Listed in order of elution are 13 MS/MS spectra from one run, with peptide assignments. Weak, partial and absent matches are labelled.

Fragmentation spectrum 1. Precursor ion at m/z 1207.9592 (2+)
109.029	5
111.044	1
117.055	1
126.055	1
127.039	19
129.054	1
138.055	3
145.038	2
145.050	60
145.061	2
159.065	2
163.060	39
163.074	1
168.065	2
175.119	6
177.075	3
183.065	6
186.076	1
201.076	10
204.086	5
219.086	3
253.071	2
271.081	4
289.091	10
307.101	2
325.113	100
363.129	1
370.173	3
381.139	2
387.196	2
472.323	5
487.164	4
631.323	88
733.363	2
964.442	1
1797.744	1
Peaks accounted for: none
Best candidate: unassigned

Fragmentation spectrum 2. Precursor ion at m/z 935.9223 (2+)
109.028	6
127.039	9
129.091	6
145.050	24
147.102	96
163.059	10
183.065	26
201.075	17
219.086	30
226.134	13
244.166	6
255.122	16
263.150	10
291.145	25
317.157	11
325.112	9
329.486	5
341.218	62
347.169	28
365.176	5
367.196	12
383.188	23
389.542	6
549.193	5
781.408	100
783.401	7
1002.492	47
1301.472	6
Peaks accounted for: none
Best candidate: no confident match

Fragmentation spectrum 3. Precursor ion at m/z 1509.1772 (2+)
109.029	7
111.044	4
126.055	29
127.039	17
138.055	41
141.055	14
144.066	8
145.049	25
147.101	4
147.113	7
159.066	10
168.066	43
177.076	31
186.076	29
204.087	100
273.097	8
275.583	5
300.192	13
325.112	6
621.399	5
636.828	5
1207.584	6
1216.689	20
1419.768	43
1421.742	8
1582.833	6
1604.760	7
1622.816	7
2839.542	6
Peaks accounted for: none
Best candidate: none found

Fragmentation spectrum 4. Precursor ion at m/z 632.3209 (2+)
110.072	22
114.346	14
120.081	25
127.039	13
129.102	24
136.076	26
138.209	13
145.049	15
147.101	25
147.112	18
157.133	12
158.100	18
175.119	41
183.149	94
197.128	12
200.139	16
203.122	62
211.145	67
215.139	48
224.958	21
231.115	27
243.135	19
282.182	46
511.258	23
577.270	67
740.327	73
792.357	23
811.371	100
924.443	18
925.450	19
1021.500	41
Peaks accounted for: immonium Y = 136.076 | y1 = 175.119 | internal-PL-CO = 183.149 | internal-PL = 211.145 | a2 = 215.139 | b2 = 243.135 | internal-PLA = 282.182 | y11²⁺ = 511.258 | y7 = 577.270 | y8 = 740.327 | y9 = 811.371 | y10 = 924.443 | y10+i = 925.450 | y11 = 1021.500
Best candidate: LEPLAYGGSSGGR [almost certain]
Monoisotopic mass: 1262.6255 Da
Bonds covered: 6 of 12
Order not shown by the fragments: L1-E2, G7-G12

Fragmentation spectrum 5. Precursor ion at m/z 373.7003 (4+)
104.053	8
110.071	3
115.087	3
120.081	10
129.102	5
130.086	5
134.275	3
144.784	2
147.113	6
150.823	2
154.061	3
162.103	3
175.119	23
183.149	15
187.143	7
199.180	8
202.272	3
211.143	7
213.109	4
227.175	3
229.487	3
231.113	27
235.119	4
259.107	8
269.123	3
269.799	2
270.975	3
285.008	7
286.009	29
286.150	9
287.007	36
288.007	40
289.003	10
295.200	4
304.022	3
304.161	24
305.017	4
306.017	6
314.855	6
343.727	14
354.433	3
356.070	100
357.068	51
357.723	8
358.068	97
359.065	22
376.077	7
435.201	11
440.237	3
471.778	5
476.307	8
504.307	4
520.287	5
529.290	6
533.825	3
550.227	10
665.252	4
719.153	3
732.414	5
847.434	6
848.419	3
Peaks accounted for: none
Best candidate: no peptide assigned

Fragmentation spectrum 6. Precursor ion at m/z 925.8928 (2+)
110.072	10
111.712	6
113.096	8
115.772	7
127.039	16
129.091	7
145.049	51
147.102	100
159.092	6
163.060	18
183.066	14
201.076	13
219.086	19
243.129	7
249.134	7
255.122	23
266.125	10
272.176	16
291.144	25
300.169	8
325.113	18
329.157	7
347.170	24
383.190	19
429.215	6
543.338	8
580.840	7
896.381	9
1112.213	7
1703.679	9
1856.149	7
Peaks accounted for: none
Best candidate: unidentified

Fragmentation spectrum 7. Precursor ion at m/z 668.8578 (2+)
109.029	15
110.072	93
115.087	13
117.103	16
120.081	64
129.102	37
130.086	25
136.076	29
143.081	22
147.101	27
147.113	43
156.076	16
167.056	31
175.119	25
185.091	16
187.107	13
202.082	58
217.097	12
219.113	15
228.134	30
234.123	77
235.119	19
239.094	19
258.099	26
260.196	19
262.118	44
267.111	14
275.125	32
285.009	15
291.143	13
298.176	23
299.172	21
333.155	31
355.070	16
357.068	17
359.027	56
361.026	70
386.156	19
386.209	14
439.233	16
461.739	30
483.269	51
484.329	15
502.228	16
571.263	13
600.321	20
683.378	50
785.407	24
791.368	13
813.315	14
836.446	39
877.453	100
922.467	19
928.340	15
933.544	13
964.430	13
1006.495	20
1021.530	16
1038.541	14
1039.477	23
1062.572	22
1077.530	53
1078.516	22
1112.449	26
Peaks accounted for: immonium H = 110.072 | immonium F = 120.081 | y1-H2O = 129.102 | y1-NH3 = 130.086 | y1 = 147.113 | y2 = 260.196 | b2 = 275.125 | b3-H2O = 386.156 | y11²⁺ = 600.321 | y9 = 933.544 | b9 = 964.430 | y10 = 1062.572 | b10 = 1077.530
Best candidate: HHEVGEAFGLIK [more likely than not]
Probable co-eluting peptide: NFAEPNNLYTR, 2+, precursor 669.83. Ions: y1 = 175.119 | b2 = 262.118 | b3 = 333.155 | y3 = 439.233 | y7 = 877.453 | y8 = 1006.495

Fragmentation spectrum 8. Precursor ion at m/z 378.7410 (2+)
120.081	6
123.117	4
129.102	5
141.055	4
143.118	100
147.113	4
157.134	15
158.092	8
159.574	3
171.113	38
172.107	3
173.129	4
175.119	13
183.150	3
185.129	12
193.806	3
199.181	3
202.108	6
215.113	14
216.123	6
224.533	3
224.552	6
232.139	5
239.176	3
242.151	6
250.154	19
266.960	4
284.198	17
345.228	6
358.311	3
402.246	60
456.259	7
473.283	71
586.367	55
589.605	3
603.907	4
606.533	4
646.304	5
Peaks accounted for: a2 = 143.118 | internal-LA-CO = 157.134 | y1-NH3 = 158.092 | b2 = 171.113 | y1 = 175.119 | internal-LA = 185.129 | y2-NH3 = 215.113 | y2 = 232.139 | internal-LAG = 242.151 | b3 = 284.198 | y3 = 345.228 | y4 = 402.246 | y5-NH3 = 456.259 | y5 = 473.283 | y6 = 586.367
Best candidate: GILAGLGR [highly likely]
Monoisotopic mass: 755.4654 Da
Bonds covered: 6 of 7
Order not shown by the fragments: G1-I2

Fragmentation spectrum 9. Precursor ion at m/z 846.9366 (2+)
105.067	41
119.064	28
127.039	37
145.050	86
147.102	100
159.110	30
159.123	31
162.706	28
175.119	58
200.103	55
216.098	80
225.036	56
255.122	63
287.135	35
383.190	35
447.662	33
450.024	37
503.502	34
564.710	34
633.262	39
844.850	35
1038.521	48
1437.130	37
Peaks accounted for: none
Best candidate: not identified

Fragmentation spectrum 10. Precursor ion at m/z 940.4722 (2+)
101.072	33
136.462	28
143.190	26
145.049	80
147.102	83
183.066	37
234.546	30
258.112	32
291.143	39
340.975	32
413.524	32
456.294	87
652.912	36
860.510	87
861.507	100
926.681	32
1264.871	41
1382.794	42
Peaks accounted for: none
Best candidate: no peptide assigned

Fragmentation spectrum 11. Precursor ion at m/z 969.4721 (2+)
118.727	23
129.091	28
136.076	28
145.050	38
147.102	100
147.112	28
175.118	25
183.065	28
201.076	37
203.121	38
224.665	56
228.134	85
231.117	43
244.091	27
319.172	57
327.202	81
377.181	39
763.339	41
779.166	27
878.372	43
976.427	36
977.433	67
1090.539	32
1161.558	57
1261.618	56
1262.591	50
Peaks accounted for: none
Best candidate: not identified

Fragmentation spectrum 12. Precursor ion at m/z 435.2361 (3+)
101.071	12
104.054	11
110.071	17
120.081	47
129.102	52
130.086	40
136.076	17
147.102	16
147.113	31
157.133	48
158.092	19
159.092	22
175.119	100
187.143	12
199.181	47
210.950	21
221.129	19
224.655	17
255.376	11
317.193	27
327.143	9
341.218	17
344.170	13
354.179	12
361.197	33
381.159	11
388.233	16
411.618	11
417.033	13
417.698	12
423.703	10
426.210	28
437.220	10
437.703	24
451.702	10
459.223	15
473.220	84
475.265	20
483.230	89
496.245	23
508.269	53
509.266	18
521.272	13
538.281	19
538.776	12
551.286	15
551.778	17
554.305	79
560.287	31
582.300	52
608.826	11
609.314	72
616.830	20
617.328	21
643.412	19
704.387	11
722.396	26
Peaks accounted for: immonium F = 120.081 | y1-NH3 = 158.092 | immonium W = 159.092 | y1 = 175.119 | y2-NH3 = 344.170 | y2 = 361.197 | b4 = 426.210 | b5 = 483.230 | y3 = 508.269 | a6 = 554.305 | b6 = 582.300 | y4 = 609.314 | y5-H2O = 704.387 | y5 = 722.396
Best candidate: RPGDGVLTFWR [almost certain]
Monoisotopic mass: 1302.6833 Da
Bonds covered: 7 of 10
Order not shown by the fragments: R1-D4

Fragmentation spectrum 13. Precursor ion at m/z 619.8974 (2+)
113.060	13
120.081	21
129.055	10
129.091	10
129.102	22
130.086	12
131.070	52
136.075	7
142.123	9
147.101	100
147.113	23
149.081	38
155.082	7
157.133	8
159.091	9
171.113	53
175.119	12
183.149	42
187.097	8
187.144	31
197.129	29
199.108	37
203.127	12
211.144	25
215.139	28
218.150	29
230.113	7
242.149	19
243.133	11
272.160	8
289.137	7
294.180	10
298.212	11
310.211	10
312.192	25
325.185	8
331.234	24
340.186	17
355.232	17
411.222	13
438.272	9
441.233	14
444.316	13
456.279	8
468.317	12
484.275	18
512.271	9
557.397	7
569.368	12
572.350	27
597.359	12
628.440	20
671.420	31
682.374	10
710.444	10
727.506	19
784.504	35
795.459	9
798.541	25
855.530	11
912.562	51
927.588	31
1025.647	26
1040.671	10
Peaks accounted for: none
Best candidate: none found

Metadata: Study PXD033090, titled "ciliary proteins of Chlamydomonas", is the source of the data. Material from Chlamydomonas reinhardtii was analysed. Protease for the digest: trypsin. Mass spectrometer: Q Exactive HF. Fragmentation method: HCD.